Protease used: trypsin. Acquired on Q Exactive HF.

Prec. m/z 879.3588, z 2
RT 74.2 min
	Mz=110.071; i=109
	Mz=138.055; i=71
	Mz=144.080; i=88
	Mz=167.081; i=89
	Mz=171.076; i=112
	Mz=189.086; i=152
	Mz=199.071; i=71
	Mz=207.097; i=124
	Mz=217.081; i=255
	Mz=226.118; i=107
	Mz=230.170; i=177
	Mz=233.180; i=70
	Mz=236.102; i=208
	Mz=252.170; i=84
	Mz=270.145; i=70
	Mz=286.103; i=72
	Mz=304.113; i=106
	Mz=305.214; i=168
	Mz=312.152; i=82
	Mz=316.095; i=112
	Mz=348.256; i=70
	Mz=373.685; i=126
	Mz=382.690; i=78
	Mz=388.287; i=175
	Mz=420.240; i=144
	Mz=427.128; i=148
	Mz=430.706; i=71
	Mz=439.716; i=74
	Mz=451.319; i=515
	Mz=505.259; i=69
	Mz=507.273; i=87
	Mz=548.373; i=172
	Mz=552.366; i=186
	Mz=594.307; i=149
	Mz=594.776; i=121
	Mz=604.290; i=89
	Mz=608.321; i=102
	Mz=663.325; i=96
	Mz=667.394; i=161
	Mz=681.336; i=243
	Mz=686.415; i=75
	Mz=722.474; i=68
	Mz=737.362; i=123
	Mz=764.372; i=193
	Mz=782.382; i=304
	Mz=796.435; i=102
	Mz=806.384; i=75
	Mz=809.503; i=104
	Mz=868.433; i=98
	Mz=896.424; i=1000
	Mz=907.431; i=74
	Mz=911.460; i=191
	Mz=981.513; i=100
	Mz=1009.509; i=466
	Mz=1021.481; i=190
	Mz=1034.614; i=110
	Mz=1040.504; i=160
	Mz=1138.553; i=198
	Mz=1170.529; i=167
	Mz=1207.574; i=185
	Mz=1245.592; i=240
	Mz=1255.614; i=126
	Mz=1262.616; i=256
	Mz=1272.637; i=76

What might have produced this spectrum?
(tmtpro)-DSSSTNLES(ph)MDTS, probability 98%

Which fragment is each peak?
y2+	207.097
b1+	420.240
b2+	507.273
b3+	594.307
b4+	681.336
b5+	782.382
b6+	896.424
b7+	1009.509
b8+	1138.553
y2-H2O+	189.086
y3-H2O+	304.113
b4-H2O+	663.325
b5-H2O+	764.372
b9-H3PO4+	1207.574
a6+	868.433
a7+	981.513
whole tag	305.214

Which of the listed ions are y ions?
y2.